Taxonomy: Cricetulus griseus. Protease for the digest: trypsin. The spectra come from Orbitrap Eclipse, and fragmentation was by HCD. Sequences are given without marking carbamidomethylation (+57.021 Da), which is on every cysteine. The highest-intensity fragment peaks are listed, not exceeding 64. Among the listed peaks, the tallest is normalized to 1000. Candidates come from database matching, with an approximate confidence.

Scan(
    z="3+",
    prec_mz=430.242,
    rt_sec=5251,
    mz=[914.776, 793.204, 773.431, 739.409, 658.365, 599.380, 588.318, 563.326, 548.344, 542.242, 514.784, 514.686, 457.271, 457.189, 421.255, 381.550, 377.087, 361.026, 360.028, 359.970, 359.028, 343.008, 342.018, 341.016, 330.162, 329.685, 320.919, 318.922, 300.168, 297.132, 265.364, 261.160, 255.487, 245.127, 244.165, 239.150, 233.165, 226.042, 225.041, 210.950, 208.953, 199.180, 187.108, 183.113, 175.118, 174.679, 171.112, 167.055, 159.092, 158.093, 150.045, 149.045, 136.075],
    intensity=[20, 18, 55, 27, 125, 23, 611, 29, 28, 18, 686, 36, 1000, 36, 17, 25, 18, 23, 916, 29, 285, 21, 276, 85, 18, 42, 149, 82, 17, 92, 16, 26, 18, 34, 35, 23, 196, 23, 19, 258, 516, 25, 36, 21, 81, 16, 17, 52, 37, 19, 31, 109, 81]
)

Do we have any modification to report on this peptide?
Nope.

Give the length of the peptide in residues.
The peptide is 10 residues long.

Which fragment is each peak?
175.118 y1 +R, 658.365 y5, 329.685 y5(2+), 457.271 y7(2+) +VR, 514.784 y8(2+) +D, 588.318 y9(2+) +F, 261.160 b2 +LF, 158.093 y1-NH3, 245.127 y2-NH3, 233.165 a2, 300.168 internal IW, 159.092 imm. W

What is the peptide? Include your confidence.
LFDVRPIWSR (confidence 0.99)

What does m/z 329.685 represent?
The peak at m/z 329.685 belongs to y5(2+), i.e. the last 5 residues (PIWSR), charge 2+.

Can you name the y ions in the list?
y1, y5, y7, y8 and y9.

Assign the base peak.
At m/z 457.271: y7(2+), corresponding to the last 7 residues (VRPIWSR), charge 2+.

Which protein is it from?
General transcription factor 3C polypeptide 5 isoform X5 (Gtf3c5, A0A9J7JMF5), residues 278 to 287.